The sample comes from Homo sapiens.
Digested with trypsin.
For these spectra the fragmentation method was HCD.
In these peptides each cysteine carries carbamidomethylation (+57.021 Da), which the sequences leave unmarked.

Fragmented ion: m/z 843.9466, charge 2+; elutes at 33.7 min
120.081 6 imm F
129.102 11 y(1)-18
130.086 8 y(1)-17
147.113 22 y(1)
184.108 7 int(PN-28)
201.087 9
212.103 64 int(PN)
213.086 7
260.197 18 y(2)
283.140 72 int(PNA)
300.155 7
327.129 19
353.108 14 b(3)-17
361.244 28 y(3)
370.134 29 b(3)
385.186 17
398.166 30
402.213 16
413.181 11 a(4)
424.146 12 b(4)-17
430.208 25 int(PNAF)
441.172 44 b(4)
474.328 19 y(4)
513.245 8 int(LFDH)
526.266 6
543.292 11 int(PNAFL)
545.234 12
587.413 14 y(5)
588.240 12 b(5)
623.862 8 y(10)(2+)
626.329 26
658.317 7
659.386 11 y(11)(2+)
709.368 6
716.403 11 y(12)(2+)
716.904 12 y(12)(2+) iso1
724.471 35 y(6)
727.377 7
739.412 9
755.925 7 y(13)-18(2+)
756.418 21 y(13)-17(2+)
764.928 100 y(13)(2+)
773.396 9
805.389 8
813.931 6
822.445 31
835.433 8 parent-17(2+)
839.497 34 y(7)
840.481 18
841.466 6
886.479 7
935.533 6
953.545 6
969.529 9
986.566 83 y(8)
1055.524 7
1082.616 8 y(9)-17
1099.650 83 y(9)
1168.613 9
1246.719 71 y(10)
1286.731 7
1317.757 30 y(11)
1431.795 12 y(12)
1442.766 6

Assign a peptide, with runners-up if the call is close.
(+43.01)-DPNAFLFDHLLTLK
Assignment confidence: 0.99
Other possibilities: none

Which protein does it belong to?
Eukaryotic translation initiation factor 3 subunit M (EIF3M, Q7L2H7), residues 214 to 227.

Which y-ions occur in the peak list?
y1, y2, y3, y4, y5, y6, y7, y8, y9, y10, y11, y12 and y13.

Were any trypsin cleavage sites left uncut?
Missed cleavages: none.

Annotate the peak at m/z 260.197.
Ion: y(2). m/z: 260.197. Corresponds to the last 2 residues (LK), charge 1+.